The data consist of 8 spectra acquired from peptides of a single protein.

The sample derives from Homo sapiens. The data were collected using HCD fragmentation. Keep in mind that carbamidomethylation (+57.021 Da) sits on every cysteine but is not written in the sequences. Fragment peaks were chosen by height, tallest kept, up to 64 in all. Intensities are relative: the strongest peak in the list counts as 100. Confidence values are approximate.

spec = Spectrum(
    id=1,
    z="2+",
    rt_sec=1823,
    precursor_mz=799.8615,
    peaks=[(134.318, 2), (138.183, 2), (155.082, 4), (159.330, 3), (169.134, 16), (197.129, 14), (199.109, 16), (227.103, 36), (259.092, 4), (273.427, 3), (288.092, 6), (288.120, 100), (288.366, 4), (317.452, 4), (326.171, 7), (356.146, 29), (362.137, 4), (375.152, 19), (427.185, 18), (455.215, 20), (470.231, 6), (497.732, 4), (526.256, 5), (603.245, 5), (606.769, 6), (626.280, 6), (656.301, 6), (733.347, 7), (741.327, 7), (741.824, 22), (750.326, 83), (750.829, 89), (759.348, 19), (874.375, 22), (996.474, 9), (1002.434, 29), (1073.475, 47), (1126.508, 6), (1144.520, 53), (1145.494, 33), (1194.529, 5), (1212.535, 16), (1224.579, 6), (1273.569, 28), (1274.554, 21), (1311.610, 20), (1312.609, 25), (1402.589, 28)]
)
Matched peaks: y(3) = 288.120; y(14)^2+ 13C = 750.829; y(14)^2+ = 750.326; y(11) = 1144.520; y(10) = 1073.475; int(PE) = 227.103; y(9) = 1002.434; int(PEE) = 356.146; y(12) = 1273.569; y(13) = 1402.589; b(12) 13C = 1312.609; y(8) = 874.375; y(14)-NH3^2+ = 741.824; b(12) = 1311.610; b(4) = 455.215; y(4) = 375.152; y(7) = 759.348; int(PEEA) = 427.185; int(PE-CO) = 199.109; a(2) = 169.134; b(2) = 197.129; b(9) = 996.474; b(3) = 326.171; b(14)^2+ = 733.347; y(7)-H2O = 741.327; b(11) = 1224.579; y(11)-H2O = 1126.508; b(12)^2+ = 656.301; int(PEEAAQ) = 626.280; b(5) = 526.256; y(6) = 603.245; int(EE) = 259.092; int(PG) = 155.082
Peptide: VPEEAAQDRPMSPGD (firm, 99%)

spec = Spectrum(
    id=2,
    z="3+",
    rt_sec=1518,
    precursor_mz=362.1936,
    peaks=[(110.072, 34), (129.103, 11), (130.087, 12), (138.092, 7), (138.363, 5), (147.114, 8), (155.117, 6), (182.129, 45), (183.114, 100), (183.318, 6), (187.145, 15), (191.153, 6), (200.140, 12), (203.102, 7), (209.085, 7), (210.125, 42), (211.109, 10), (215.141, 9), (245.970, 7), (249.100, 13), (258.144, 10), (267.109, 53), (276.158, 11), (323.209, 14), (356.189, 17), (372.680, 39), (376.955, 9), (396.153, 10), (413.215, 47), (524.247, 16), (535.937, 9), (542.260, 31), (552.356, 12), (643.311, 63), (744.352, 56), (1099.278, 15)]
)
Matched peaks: y(5) = 643.311; y(6) = 744.352; int(EH) = 267.109; y(3) = 413.215; b(2)-H2O = 210.125; y(6)^2+ = 372.680; imm H = 110.072; y(4) = 542.260; p-H2O^3+ = 356.189; y(4)-H2O = 524.247; int(LT-CO) = 187.145; b(3)-H2O = 323.209; int(EH-H2O) = 249.100; a(2) = 200.140; y(1)-NH3 = 130.087; y(1)-H2O = 129.103; y(2) = 276.158; b(2)-NH3 = 211.109; y(2)-H2O = 258.144; int(EHE) = 396.153; int(LT) = 215.141; y(1) = 147.114; int(TT) = 203.102
Peptide: QVLTTEHEK (firm, 99%)

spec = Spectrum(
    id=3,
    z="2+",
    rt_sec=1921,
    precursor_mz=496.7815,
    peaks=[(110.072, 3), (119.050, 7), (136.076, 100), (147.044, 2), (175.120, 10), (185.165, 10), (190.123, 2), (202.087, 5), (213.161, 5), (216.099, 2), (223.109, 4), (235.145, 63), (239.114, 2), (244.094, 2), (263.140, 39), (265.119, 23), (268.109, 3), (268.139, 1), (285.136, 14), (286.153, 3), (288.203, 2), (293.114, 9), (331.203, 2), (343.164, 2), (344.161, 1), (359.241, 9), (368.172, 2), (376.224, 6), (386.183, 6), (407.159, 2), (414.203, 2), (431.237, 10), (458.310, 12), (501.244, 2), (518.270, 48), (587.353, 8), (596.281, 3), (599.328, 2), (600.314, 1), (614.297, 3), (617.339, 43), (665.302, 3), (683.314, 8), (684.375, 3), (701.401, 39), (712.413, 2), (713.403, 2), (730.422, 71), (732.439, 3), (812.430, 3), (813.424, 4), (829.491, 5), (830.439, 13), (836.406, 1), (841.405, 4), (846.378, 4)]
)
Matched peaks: imm Y = 136.076; y(7) = 730.422; a(2) = 235.145; y(5) = 518.270; y(6) = 617.339; b(2) = 263.140; y(1) = 175.120; int(VI-CO) = 185.165; y(4) = 431.237; b(3) = 376.224; y(8) = 829.491; int(VI) = 213.161; y(2)-NH3 = 286.153; y(7)-NH3 = 713.403; int(SGA) = 216.099; y(5)-NH3 = 501.244; y(7)-H2O = 712.413; y(6)-H2O = 599.328; y(6)-NH3 = 600.314
Peptide: YVIVSGAQR (firm, 99%)

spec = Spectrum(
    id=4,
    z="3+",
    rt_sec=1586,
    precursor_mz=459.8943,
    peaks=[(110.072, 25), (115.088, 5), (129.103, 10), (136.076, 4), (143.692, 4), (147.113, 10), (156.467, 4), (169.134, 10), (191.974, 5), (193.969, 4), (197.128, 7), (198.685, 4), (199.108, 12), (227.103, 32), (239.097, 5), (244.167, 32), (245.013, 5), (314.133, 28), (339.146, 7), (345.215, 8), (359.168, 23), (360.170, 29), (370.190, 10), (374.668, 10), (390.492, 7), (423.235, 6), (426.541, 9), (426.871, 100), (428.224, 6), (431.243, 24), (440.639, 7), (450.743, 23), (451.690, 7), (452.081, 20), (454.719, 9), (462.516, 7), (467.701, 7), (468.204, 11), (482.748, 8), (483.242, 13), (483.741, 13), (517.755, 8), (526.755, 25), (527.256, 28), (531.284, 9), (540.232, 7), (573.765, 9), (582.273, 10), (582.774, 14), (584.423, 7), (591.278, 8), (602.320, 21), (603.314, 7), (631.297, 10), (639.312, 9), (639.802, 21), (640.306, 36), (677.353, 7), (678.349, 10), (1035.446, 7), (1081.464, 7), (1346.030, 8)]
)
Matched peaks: y(12)^3+ = 426.871; y(2) = 244.167; int(PES) = 314.133; y(10)^2+ 13C = 527.256; y(10)^2+ = 526.755; imm H = 110.072; y(6) = 602.320; y(12)^2+ = 639.802; y(11)-H2O^2+ 13C = 582.774; y(9)^2+ 13C = 483.741; y(9)^2+ = 483.242; y(11)-H2O^2+ = 582.273; y(1) = 147.113; y(12)-NH3^2+ = 631.297; a(2) = 169.134; y(1)-H2O = 129.103; y(7)^2+ = 370.190; y(5) = 531.284; y(11)^2+ = 591.278; y(10)-H2O^2+ = 517.755; y(3) = 345.215; b(2) = 197.128; int(PESPQ(deam)) = 540.232
Peptide: VPESPQ(deam)HAADTPK (firm, 99%)

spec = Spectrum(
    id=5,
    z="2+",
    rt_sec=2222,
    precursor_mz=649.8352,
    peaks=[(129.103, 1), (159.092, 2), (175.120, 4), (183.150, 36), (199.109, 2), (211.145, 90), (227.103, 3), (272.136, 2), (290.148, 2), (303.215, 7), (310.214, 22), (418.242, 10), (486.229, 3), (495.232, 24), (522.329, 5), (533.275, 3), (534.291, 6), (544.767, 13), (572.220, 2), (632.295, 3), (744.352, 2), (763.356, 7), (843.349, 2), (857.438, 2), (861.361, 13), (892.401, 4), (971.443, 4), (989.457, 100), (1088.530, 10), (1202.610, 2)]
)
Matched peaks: y(8) = 989.457; b(2) = 211.145; a(2) = 183.150; y(8)^2+ = 495.232; b(3) = 310.214; y(9)^2+ = 544.767; y(9) = 1088.530; y(3) = 418.242; y(6) = 763.356; y(2) = 303.215; y(8)-H2O = 971.443; y(7) = 892.401; y(4) = 533.275; y(8)-H2O^2+ = 486.229; int(PE) = 227.103; int(PETED) = 572.220; int(DR) = 272.136; int(PE-CO) = 199.109; y(1)-H2O = 129.103
Peptide: PLVPETEDDRK (firm, 99%)

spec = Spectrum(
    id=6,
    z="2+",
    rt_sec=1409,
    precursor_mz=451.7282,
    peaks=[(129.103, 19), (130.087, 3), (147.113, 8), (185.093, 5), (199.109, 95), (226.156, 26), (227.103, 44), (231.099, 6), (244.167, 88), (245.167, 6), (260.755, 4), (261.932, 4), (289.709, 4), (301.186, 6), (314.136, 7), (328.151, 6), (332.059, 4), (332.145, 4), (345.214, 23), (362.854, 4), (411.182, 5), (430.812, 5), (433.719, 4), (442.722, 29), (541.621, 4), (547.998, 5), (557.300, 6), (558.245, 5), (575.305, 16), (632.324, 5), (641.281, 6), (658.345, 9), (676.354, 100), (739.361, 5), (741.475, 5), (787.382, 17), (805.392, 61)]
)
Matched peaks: y(6) = 676.354; a(2) = 199.109; y(2) = 244.167; y(7) = 805.392; b(2) = 227.103; p-H2O^2+ = 442.722; y(2)-H2O = 226.156; y(3) = 345.214; y(1)-H2O = 129.103; y(7)-H2O = 787.382; y(5) = 575.305; y(6)-H2O = 658.345; y(1) = 147.113; int(ETT-H2O) = 314.136; b(6)-H2O = 641.281; b(3) = 328.151; int(ET) = 231.099; y(5)-H2O = 557.300; b(5) = 558.245; int(ETT) = 332.145; y(1)-NH3 = 130.087
Peptide: PETTETPK (firm, 99%)

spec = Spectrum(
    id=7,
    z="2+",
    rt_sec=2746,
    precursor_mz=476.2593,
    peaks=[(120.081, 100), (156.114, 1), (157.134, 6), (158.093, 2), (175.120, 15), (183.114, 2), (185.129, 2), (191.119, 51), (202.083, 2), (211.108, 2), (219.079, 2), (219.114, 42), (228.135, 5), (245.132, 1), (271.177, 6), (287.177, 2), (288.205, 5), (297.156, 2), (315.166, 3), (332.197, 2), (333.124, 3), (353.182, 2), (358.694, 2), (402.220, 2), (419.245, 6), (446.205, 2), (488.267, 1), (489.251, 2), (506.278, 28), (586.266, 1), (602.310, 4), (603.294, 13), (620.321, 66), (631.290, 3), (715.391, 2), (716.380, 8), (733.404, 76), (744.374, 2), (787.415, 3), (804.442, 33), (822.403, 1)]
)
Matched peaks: imm F = 120.081; y(6) = 733.404; y(5) = 620.321; a(2) = 191.119; b(2) = 219.114; y(7) = 804.442; y(4) = 506.278; y(1) = 175.120; y(5)-NH3 = 603.294; y(6)-NH3 = 716.380; y(2)-NH3 = 271.177; y(3) = 419.245; int(AL-CO) = 157.134; y(2) = 288.205; int(LN) = 228.135; y(5)-H2O = 602.310; y(7)-NH3 = 787.415; int(NSM) = 333.124; int(LNS) = 315.166; int(AL) = 185.129; y(1)-NH3 = 158.093; y(3)-NH3 = 402.220; int(NS) = 202.083; y(6)-NH3^2+ = 358.694; y(6)-H2O = 715.391; y(4)-NH3 = 489.251; int(SM) = 219.079; int(LNSM) = 446.205; b(3) = 332.197; int(LNS-H2O) = 297.156; y(4)-H2O = 488.267; y(4)-NH3^2+ = 245.132
Peptide: FALNSMLR (firm, 99%)

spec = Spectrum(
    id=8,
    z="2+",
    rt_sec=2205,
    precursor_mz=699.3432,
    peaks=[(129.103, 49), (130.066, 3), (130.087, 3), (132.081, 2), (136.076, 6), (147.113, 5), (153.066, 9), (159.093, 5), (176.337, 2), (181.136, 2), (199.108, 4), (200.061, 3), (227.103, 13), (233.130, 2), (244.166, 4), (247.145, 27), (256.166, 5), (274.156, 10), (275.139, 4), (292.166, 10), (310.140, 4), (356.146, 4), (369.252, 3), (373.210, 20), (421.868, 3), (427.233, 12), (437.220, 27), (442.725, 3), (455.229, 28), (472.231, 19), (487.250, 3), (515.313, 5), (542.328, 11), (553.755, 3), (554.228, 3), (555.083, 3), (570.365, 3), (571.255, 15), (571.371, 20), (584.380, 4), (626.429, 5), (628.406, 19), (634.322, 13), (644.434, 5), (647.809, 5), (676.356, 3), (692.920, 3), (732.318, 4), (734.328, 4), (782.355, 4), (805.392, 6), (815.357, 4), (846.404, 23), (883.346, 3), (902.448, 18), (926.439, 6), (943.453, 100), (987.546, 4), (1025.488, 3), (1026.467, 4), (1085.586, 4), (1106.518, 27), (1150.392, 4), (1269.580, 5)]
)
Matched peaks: y(8) = 943.453; y(1)-H2O = 129.103; b(3) = 455.229; y(9) = 1106.518; b(3)-H2O = 437.220; y(7) = 846.404; y(3) = 373.210; y(8)^2+ = 472.231; int(PPDFN) = 571.255; int(PE) = 227.103; y(5) = 634.322; a(3) = 427.233; b(2)-H2O = 274.156; b(2) = 292.166; y(8)-NH3 = 926.439; imm Y = 136.076; y(1) = 147.113; y(10) = 1269.580; int(PE-CO) = 199.108; y(6)-NH3 = 732.318; b(2)-NH3 = 275.139; int(PPD) = 310.140; b(8) = 1025.488; y(1)-NH3 = 130.087; y(4) = 487.250; y(9)^2+ = 553.755
Peptide: KYYPPDFNPEK (firm, 99%)

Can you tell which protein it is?
Probable splicing factor YJU2B (YJU2B, P13994).

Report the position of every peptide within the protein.
KYYPPDFNPEK (9-19), YVIVSGAQR (109-117), QVLTTEHEK (129-137), FALNSMLR (180-187), PLVPETEDDRK (216-226), VPESPQHAADTPK (303-315), VPEEAAQDRPMSPGD (321-335), PETTETPK (338-345).

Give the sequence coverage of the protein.
A total of 84 of 396 residues (21%).